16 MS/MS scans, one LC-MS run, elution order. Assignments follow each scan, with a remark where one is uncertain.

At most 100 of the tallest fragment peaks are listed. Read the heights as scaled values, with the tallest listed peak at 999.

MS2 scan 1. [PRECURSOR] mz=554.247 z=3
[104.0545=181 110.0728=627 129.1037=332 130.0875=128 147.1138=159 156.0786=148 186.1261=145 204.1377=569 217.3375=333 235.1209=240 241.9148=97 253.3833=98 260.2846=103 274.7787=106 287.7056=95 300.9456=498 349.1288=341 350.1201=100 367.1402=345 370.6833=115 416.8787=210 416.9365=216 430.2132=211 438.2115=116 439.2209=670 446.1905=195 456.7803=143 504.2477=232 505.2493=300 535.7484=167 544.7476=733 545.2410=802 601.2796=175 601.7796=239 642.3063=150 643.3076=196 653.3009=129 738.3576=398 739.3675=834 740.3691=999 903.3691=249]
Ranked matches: no peptide assigned
Measured neutral mass: 1659.719 Da

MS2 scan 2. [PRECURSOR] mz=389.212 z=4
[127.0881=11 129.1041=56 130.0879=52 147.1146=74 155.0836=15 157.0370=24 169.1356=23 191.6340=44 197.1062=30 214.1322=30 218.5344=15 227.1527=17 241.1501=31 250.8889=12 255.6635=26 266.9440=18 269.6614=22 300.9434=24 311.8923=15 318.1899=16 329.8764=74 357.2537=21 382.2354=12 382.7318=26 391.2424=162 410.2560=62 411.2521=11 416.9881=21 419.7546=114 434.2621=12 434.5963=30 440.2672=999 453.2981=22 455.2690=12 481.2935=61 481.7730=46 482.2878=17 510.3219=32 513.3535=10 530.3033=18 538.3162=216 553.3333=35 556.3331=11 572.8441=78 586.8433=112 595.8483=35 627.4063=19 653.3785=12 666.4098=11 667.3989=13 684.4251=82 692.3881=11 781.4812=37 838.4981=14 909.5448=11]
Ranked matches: not identified
Measured neutral mass: 1552.819 Da

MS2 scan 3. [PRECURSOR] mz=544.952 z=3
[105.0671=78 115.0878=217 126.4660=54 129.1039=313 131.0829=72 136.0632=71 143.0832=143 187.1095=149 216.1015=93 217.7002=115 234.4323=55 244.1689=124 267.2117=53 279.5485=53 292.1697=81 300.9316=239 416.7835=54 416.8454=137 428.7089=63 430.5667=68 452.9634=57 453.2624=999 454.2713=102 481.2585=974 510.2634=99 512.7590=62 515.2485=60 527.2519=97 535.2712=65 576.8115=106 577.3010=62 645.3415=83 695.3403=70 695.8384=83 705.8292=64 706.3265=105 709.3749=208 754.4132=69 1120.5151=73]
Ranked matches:
  SQGAHGANRPGENLPK (0.90)
Formula: C67H109N25O23
Matched intensity: 22%
Bonds covered: 5 of 15
Measured neutral mass: 1631.834 Da
Peak labels: y2+ = 244.1689 | y7+ = 754.4132 | y11++ = 576.8115 | y12++ = 645.3415 | y14++ = 709.3749 | b2+ = 216.1015 | b14++ = 695.3403 | y1-H2O+ = 129.1039 | y4-NH3+ = 454.2713 | b14++ iso1 = 695.8384

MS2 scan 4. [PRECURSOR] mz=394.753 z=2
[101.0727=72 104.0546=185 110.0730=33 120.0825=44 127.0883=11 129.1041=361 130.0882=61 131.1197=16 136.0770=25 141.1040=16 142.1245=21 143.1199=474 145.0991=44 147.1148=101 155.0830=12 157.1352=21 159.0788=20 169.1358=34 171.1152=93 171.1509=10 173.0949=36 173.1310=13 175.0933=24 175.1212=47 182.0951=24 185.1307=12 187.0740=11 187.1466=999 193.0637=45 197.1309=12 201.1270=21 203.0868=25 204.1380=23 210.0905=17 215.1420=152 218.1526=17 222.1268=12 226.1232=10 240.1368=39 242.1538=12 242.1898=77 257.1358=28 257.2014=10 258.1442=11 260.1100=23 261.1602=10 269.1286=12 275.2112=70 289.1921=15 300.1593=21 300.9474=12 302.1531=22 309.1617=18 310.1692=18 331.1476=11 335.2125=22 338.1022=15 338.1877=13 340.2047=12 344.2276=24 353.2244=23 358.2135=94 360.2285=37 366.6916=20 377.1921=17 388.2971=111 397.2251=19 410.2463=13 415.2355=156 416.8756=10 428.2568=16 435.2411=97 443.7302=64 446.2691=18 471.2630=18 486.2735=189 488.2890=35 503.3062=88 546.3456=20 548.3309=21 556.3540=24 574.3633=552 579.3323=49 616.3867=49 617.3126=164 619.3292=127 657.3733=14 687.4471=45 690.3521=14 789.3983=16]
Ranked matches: unidentified
Measured neutral mass: 787.491 Da

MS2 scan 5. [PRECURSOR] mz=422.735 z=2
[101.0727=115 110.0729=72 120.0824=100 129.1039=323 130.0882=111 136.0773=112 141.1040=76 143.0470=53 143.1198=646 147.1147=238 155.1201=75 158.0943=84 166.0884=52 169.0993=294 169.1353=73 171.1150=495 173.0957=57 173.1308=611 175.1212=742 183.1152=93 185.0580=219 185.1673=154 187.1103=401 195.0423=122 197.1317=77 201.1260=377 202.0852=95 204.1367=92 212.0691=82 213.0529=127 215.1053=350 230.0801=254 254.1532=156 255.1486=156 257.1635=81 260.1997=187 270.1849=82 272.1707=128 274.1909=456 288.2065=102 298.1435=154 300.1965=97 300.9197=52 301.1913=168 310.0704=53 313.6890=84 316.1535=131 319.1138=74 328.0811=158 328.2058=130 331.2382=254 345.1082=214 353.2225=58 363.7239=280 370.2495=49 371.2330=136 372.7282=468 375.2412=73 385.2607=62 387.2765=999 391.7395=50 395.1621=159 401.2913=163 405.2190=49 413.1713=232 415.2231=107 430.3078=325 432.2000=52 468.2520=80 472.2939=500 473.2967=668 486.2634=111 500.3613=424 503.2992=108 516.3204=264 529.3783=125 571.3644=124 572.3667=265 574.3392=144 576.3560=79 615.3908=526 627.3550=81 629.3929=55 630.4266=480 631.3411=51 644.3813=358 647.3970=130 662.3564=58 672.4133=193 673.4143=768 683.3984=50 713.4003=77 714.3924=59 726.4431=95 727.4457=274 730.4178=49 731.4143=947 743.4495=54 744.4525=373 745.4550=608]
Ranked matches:
  DNDLLVR (0.80)
Measured neutral mass: 843.455 Da
Peak labels: y1+ = 175.1212 | y2+ = 274.1909 | y3+ = 387.2765 | y4+ = 500.3613 | y5+ = 615.3908 | b2+ = 230.0801 | b3+ = 345.1082 | y1-NH3+ = 158.0943 | y2-NH3+ = 257.1635 | y3-NH3+ = 370.2495 | b2-H2O+ = 212.0691 | b2-NH3+ = 213.0529 | b3-NH3+ = 328.0811 | a2+ = 202.0852
Likely co-fragmented peptide: VATVSLPR (2+, m/z 421.76): b2+ = 171.1150 | b4+ = 371.2330 | y3+ = 385.2607 | y4+ = 472.2939 | y5+ = 571.3644 | y6+ = 672.4133 | y7+ = 743.4495

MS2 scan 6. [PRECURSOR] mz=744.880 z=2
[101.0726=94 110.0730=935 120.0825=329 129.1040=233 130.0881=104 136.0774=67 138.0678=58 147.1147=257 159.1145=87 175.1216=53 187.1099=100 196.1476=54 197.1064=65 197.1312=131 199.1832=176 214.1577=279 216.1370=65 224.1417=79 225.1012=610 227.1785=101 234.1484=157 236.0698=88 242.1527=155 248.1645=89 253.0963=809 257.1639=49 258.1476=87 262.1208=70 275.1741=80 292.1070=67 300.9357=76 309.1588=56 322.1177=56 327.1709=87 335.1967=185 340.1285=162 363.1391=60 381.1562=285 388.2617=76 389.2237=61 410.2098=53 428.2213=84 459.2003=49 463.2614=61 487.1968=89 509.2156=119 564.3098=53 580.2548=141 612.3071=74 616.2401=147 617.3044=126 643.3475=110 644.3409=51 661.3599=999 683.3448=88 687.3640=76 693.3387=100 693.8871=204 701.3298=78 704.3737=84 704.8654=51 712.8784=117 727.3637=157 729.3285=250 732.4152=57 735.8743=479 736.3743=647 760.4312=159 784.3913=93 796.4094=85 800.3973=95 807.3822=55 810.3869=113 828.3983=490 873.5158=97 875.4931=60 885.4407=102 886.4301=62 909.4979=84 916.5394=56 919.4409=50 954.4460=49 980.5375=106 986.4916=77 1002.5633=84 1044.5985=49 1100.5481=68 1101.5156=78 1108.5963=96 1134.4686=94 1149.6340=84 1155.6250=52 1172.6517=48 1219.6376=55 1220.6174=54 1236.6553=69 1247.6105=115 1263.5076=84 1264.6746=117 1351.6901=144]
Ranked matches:
  HSDFELVPTQTSK (0.99)
Formula: C65H101N17O23
Matched intensity: 54%
Bonds covered: 12 of 12
Measured neutral mass: 1487.745 Da
Peak labels: y1+ = 147.1147 | y2+ = 234.1484 | y3+ = 335.1967 | y4+ = 463.2614 | y5+ = 564.3098 | y6+ = 661.3599 | y7+ = 760.4312 | y8+ = 873.5158 | y9+ = 1002.5633 | y10+ = 1149.6340 | y12+ = 1351.6901 | b2+ = 225.1012 | b3+ = 340.1285 | b4+ = 487.1968 | b5+ = 616.2401 | b6+ = 729.3285 | b7+ = 828.3983 | y1-H2O+ = 129.1040 | y1-NH3+ = 130.0881 | y2-H2O+ = 216.1370 | y6-H2O+ = 643.3475 | y6-NH3+ = 644.3409 | b3-H2O+ = 322.1177 | b7-H2O+ = 810.3869 | a2+ = 197.1064 | a6+ = 701.3298 | prec-H2O++ = 735.8743 | prec-NH3++ = 736.3743 | internal VP = 197.1312 | internal PTQ-H2O = 309.1588 | internal PTQ = 327.1709 | internal PTQT = 428.2213 | imm Q = 101.0726 | imm H = 110.0730 | imm F = 120.0825
Likely co-fragmented peptide: QLFNTTTASYNTK (2+, m/z 744.88): b2+ = 242.1527 | y2+ = 248.1645 | b3+ = 389.2237 | y5+ = 612.3071 | y6+ = 683.3448 | y7+ = 784.3913 | y8+ = 885.4407 | y9+ = 986.4916 | y11+ = 1247.6105

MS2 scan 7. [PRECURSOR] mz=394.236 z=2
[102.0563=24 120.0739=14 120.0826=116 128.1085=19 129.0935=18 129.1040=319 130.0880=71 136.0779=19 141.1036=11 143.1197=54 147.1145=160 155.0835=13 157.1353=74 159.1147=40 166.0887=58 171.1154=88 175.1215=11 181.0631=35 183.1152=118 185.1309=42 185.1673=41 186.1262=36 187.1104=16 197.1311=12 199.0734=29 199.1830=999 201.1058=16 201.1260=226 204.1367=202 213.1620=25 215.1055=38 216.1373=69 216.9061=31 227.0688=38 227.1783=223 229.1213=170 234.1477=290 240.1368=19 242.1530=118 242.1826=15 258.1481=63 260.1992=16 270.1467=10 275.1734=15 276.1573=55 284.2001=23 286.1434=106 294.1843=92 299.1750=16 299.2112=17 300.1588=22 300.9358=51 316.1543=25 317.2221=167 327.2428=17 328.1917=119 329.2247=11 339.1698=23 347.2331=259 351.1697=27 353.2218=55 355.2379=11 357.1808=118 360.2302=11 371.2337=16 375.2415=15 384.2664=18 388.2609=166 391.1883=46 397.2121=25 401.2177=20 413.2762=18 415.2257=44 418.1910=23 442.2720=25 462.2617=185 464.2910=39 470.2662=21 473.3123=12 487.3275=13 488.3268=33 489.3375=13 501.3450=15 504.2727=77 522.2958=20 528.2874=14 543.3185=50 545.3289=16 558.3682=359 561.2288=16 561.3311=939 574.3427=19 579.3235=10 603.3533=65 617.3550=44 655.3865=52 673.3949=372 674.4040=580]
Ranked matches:
  LGILDEK (0.80)
Measured neutral mass: 786.457 Da
Peak labels: y1+ = 147.1145 | y2+ = 276.1573 | y3+ = 391.1883 | y4+ = 504.2727 | y5+ = 617.3550 | b2+ = 171.1154 | b3+ = 284.2001 | y1-H2O+ = 129.1040 | y1-NH3+ = 130.0880 | y2-H2O+ = 258.1481 | a2+ = 143.1197 | imm E = 102.0563

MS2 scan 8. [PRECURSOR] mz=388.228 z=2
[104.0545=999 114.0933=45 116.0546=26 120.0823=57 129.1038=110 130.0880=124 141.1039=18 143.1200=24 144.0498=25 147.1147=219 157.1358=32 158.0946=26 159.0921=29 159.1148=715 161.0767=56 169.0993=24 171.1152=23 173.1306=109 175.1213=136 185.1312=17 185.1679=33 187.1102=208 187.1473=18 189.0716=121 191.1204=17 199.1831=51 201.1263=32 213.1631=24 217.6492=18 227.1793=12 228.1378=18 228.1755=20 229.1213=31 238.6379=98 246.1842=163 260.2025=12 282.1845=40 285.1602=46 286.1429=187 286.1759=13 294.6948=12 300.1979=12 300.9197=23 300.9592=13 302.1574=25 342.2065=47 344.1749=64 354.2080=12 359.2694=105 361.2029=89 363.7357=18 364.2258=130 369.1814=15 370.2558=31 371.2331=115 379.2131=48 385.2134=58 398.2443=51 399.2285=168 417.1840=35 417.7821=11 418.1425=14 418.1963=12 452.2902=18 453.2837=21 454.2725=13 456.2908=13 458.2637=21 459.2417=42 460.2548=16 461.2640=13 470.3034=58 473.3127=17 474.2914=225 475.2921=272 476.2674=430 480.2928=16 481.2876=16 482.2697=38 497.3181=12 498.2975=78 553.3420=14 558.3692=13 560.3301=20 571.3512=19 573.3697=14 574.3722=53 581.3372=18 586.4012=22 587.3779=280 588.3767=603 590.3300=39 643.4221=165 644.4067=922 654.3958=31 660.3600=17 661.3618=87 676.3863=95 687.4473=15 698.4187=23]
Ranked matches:
  GLDMLVK (0.35)
Measured neutral mass: 774.441 Da
Peak labels: y1+ = 147.1147 | y2+ = 246.1842 | y3+ = 359.2694 | b2+ = 171.1152 | b3+ = 286.1429 | b4+ = 417.1840 | y1-H2O+ = 129.1038 | y1-NH3+ = 130.0880 | y2-H2O+ = 228.1755 | a2+ = 143.1200 | imm M = 104.0545

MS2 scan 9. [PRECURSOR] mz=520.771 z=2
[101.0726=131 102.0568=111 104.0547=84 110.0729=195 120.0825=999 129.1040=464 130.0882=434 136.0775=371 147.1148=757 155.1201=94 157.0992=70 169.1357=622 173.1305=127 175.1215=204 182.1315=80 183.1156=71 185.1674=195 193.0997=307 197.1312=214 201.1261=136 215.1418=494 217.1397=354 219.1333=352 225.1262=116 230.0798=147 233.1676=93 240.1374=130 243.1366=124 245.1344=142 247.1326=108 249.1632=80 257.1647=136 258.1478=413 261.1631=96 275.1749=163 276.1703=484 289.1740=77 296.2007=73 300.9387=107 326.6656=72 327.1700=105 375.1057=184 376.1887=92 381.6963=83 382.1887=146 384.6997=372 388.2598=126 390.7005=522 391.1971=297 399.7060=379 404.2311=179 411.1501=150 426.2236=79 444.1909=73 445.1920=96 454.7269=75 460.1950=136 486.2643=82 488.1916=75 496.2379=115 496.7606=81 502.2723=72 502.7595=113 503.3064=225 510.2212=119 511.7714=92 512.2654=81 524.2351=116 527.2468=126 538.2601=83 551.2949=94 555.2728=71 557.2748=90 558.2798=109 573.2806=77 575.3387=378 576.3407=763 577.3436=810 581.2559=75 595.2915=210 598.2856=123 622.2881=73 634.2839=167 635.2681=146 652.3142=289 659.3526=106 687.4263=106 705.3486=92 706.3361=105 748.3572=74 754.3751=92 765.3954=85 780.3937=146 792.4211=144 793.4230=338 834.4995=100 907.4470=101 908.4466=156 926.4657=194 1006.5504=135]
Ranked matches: no peptide assigned
Measured neutral mass: 1039.527 Da

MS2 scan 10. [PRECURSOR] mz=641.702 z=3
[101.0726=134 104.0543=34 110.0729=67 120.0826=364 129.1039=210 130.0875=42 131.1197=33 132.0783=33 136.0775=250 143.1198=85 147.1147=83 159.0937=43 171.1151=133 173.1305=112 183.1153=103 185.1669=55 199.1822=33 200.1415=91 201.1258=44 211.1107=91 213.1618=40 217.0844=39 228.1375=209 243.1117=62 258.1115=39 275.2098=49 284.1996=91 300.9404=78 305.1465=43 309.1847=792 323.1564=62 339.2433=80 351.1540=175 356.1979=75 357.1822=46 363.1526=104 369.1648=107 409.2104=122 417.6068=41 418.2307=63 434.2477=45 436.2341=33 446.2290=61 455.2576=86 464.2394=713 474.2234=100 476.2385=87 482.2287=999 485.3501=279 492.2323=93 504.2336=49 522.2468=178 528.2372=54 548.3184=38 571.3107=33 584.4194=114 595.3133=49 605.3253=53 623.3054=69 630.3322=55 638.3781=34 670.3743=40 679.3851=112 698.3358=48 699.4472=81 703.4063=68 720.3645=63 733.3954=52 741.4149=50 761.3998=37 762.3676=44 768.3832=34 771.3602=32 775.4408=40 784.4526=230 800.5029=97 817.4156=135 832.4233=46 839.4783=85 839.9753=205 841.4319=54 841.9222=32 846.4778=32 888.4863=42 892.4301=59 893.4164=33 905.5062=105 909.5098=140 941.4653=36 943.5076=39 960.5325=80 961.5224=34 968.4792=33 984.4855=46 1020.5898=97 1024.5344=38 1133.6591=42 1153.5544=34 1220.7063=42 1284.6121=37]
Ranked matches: unknown
Measured neutral mass: 1922.084 Da

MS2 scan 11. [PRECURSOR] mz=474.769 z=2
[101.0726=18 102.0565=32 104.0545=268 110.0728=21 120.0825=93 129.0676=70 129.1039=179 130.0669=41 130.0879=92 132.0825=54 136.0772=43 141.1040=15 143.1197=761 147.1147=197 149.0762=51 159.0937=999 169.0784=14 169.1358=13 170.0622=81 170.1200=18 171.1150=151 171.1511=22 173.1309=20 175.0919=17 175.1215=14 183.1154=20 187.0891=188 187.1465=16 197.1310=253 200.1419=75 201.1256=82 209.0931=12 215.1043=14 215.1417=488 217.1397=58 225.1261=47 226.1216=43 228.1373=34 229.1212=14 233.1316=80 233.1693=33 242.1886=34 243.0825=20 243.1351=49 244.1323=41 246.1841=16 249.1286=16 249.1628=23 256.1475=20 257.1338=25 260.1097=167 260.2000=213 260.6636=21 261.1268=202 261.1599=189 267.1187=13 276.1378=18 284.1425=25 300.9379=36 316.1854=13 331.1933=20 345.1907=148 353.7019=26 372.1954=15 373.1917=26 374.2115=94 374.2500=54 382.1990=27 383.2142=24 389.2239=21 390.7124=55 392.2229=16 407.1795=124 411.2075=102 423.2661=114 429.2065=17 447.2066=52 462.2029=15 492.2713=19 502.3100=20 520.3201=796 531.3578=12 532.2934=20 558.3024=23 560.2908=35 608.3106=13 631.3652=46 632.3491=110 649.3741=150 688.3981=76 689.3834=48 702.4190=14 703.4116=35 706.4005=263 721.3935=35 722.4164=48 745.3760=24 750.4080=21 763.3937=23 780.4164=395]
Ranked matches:
  EIWPYLK (0.85)
Formula: C48H69N9O11
Matched intensity: 48%
Bonds covered: 5 of 6
Measured neutral mass: 947.523 Da
Peak labels: y1+ = 147.1147 | y2+ = 260.2000 | y3+ = 423.2661 | y4+ = 520.3201 | y4++ = 260.6636 | y5+ = 706.4005 | y5++ = 353.7019 | b2+ = 243.1351 | y1-H2O+ = 129.1039 | y1-NH3+ = 130.0879 | y2-H2O+ = 242.1886 | y4-H2O+ = 502.3100 | y5-NH3++ = 345.1907 | b2-H2O+ = 225.1261 | b3-H2O+ = 411.2075 | a1+ = 102.0565 | a2+ = 215.1417 | internal PY-CO = 233.1316 | internal WP-CO = 256.1475 | internal PY = 261.1268 | internal WP = 284.1425 | internal PYL = 374.2115 | internal WPY = 447.2066 | internal IWPY = 560.2908 | imm Y = 136.0772 | imm W = 159.0937

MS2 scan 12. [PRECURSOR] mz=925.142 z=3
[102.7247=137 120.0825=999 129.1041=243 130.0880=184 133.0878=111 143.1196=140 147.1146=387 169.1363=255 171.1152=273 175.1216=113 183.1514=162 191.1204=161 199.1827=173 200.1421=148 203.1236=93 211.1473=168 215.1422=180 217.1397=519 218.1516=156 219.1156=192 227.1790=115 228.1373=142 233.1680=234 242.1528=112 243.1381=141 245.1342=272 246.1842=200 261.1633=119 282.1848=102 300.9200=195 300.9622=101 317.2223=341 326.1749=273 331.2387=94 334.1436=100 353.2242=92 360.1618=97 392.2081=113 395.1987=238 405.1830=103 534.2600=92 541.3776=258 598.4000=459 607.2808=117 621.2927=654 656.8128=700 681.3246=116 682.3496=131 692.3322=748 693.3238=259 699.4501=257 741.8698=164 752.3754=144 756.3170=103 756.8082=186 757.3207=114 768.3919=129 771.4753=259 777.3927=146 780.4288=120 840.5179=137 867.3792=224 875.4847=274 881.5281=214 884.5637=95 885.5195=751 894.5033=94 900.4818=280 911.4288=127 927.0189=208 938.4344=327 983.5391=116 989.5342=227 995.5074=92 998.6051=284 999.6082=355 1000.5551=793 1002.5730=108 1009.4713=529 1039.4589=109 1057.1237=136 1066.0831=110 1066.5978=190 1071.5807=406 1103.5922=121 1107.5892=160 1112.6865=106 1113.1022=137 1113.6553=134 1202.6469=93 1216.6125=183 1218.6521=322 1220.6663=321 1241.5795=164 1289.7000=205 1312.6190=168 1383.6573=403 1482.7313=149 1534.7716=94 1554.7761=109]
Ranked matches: unassigned
Measured neutral mass: 2772.404 Da

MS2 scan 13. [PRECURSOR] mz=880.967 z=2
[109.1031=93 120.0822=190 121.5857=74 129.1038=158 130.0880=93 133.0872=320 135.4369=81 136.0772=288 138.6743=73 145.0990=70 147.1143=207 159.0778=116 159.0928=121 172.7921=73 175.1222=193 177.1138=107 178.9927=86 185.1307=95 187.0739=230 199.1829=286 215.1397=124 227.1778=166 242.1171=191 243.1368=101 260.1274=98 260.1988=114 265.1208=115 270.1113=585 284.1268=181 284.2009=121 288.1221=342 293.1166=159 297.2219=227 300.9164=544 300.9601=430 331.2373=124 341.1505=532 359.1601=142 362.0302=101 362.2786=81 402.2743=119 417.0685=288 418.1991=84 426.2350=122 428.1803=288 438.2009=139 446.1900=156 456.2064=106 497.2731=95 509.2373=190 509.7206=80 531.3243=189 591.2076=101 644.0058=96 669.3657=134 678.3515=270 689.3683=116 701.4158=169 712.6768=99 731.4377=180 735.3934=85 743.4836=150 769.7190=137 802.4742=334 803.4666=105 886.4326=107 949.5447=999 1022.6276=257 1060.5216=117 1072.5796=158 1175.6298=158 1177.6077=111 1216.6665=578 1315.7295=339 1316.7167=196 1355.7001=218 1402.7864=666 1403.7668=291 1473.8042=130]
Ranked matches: unknown
Measured neutral mass: 1759.919 Da

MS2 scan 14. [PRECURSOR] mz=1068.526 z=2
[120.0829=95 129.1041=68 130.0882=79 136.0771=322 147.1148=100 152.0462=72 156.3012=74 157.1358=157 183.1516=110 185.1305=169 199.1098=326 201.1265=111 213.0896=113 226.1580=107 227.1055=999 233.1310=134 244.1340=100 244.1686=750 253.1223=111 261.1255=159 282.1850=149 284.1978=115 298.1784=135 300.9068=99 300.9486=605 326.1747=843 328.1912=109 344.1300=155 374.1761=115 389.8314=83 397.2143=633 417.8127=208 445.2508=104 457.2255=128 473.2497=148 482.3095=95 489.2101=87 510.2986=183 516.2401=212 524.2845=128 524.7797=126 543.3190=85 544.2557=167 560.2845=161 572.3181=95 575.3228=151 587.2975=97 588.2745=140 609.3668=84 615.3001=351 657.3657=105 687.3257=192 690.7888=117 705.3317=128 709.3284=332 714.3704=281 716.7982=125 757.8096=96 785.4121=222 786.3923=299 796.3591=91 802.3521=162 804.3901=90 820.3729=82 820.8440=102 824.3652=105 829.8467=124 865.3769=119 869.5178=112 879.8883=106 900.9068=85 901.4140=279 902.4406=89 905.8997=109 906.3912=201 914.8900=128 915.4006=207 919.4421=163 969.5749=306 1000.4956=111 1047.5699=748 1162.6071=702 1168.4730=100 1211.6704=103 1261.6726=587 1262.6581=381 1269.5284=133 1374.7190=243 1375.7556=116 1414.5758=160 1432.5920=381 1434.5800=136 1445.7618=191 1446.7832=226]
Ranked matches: unassigned
Measured neutral mass: 2135.037 Da

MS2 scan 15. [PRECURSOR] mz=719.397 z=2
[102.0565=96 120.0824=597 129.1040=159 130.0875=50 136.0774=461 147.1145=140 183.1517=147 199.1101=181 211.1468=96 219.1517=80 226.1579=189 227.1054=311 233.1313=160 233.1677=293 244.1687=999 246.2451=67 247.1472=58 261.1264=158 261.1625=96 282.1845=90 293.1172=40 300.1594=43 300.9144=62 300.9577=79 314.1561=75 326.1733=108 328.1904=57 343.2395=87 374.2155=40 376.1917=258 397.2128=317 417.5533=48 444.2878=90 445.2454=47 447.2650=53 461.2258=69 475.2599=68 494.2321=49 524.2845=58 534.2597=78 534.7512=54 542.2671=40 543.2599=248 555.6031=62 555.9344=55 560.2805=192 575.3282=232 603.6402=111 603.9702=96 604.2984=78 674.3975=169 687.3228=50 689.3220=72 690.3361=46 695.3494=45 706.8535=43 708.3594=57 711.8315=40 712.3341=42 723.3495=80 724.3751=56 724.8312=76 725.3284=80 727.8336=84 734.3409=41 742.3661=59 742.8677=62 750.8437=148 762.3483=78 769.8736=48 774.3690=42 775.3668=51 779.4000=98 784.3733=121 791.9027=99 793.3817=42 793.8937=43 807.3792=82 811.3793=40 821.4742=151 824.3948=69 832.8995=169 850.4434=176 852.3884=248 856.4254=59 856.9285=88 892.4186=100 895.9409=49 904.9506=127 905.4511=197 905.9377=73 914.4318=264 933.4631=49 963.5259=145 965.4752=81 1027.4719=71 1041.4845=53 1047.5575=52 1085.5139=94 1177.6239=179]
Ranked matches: unknown
Measured neutral mass: 1436.779 Da

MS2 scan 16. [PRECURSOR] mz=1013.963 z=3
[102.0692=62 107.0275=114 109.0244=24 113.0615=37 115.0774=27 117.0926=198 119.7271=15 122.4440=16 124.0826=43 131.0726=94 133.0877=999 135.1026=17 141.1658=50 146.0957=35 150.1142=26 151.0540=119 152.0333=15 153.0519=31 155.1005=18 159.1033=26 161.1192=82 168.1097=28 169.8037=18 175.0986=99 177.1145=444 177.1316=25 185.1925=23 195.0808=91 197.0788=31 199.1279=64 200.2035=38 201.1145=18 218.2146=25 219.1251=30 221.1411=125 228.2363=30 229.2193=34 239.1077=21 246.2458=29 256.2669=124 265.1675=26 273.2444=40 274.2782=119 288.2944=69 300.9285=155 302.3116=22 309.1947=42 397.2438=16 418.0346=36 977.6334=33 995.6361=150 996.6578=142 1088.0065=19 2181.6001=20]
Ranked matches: unidentified
Measured neutral mass: 3038.867 Da

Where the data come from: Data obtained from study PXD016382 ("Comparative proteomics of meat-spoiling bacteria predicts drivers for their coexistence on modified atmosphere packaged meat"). Recorded for this sample: material: bacterial cells; medium: meat simulation medium; time: exponential growth phase. Proteolysis: trypsin. The instrument in this experiment was Q Exactive HF-X; ions were fragmented by HCD.